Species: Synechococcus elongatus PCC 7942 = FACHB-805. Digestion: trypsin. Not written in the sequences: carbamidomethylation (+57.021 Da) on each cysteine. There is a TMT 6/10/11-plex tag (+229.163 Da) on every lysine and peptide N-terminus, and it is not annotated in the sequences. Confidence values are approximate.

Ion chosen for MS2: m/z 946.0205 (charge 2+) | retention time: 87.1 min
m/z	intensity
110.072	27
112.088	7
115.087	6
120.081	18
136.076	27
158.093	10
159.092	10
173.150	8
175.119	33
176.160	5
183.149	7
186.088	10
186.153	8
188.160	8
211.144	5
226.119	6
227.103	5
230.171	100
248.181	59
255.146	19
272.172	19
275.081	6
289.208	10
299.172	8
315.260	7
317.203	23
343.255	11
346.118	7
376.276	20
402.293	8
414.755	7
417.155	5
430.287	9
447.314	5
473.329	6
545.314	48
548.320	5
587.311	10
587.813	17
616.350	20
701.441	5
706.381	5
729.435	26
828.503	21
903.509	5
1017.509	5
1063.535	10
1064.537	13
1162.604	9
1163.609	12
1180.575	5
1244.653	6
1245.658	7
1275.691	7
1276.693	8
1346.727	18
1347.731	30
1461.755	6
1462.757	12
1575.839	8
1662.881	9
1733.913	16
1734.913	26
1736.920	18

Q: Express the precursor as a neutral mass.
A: Result 1890.026 Da; calc: (m/z − 1.00728) × 2.

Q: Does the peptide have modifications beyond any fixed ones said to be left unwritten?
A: Modifications to report: none.

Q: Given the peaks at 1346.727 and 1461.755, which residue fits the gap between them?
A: The gap equals 115.028 and corresponds to aspartate (D), which has a residue mass of 115.027.

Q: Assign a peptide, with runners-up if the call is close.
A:
  SLDALVCNAAVYLPR 99%

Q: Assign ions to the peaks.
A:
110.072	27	?
112.088	7	immonium R-NH3
115.087	6	?
120.081	18	?
136.076	27	immonium Y
158.093	10	y1-NH3
159.092	10	?
173.150	8	?
175.119	33	y1
176.160	5	?
183.149	7	?
186.088	10	?
186.153	8	?
188.160	8	?
211.144	5	?
226.119	6	?
227.103	5	?
230.171	100	whole tag
248.181	59	?
255.146	19	y2-NH3
272.172	19	y2
275.081	6	?
289.208	10	a1
299.172	8	?
315.260	7	?
317.203	23	b1
343.255	11	?
346.118	7	internal-CNA
376.276	20	?
402.293	8	a2
414.755	7	?
417.155	5	internal-CNAA
430.287	9	b2
447.314	5	?
473.329	6	?
545.314	48	b3
548.320	5	y4
587.311	10	?
587.813	17	?
616.350	20	b4
701.441	5	a5
706.381	5	?
729.435	26	b5
828.503	21	b6
903.509	5	y8
1017.509	5	?
1063.535	10	y9
1064.537	13	y9 isotope
1162.604	9	y10
1163.609	12	y10 isotope
1180.575	5	?
1244.653	6	b10
1245.658	7	b10 isotope
1275.691	7	y11
1276.693	8	y11 isotope
1346.727	18	y12
1347.731	30	y12 isotope
1461.755	6	y13
1462.757	12	?
1575.839	8	?
1662.881	9	?
1733.913	16	?
1734.913	26	?
1736.920	18	?

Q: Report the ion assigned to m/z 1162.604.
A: The signal at m/z 1162.604 is annotated y10: the last 10 residues (VCNAAVYLPR), charge 1+.

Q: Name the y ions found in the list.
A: y1, y2, y4, y8, y9, y10, y11, y12 and y13.